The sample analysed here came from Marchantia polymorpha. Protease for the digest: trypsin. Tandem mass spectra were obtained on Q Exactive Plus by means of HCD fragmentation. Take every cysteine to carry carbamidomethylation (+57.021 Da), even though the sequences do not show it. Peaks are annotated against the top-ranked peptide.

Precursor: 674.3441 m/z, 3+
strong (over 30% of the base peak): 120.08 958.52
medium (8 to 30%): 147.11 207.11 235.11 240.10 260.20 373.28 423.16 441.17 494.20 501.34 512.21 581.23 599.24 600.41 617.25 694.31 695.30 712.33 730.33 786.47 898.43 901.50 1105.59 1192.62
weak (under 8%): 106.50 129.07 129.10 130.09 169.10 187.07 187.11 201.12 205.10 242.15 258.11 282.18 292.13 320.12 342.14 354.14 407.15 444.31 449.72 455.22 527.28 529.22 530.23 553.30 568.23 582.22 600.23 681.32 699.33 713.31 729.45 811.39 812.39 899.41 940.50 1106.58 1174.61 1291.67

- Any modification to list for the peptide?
  No modification to report.

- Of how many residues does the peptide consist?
  The peptide has 20 residues.

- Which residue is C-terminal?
  K (lysine).

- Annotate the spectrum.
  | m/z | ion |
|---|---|
| 147.11 | y1 |
| 260.20 | y2 |
| 373.28 | y3 |
| 444.31 | y4 |
| 501.34 | y5 |
| 600.41 | y6 |
| 729.45 | y7 |
| 786.47 | y8 |
| 901.50 | y9 |
| 958.52 | y10 |
| 1105.59 | y11 |
| 553.30 | y11 2+ |
| 1192.62 | y12 |
| 1291.67 | y13 |
| 258.11 | b2 |
| 617.25 | b6 |
| 730.33 | b7 |
| 129.10 | y1-H2O |
| 130.09 | y1-NH3 |
| 940.50 | y10-H2O |
| 1174.61 | y12-H2O |
| 240.10 | b2-H2O |
| 354.14 | b3-H2O |
| 441.17 | b4-H2O |
| 512.21 | b5-H2O |
| 599.24 | b6-H2O |
| 712.33 | b7-H2O |
| 713.31 | b7-NH3 |
| 811.39 | b8-H2O |
| 898.43 | b9-H2O |
| 899.41 | b9-NH3 |
| 129.07 | internal GA |
| 169.10 | internal VS-H2O |
| 187.07 | internal GE |
| 187.11 | internal VS |
| 201.12 | internal SI |
| 205.10 | internal FG |
| 207.11 | internal SF-CO |
| 235.11 | internal SF |
| 242.15 | internal GAI |
| 292.13 | internal SFG |
| 320.12 | internal FGD |
| 407.15 | internal SFGD |
| 120.08 | immonium F |
| 812.39 | b8-H2O iso1 |

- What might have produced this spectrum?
  EQNSASIVSFGDGEVGAILK
Est. probability: 0.99
Other possibilities: none close

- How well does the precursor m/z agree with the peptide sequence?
  -0.4 ppm, based on a calculated m/z of 674.3444.